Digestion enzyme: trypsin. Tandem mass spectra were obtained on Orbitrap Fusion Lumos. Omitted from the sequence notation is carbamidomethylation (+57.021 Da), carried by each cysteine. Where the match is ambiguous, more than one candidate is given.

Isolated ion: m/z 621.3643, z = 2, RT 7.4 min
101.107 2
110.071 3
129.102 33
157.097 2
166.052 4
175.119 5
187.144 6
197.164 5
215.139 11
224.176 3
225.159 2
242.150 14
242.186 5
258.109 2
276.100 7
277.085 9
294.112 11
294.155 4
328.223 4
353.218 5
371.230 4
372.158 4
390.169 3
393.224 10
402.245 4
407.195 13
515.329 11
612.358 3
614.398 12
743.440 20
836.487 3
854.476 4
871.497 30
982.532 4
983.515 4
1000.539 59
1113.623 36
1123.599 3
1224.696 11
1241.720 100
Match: KLEQEVINLR
Posterior probability: 0.99
Elemental formula: C54H96N16O17
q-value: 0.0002
Order not fixed by the main ion series: N8-L9
Annotation: 101.107 [a1] | 175.119 [y1] | 224.176 [b2-H2O] | 225.159 [b2-NH3] | 242.186 [b2] | 258.109 [internal EQ] | 353.218 [b3-H2O] | 371.230 [b3] | 402.245 [y3] | 515.329 [y4] | 612.358 [precursor-H2O++] | 614.398 [y5] | 743.440 [y6] | 854.476 [y7-NH3] | 871.497 [y7] | 982.532 [y8-H2O] | 983.515 [y8-NH3] | 1000.539 [y8] | 1113.623 [y9] | 1241.720 [precursor]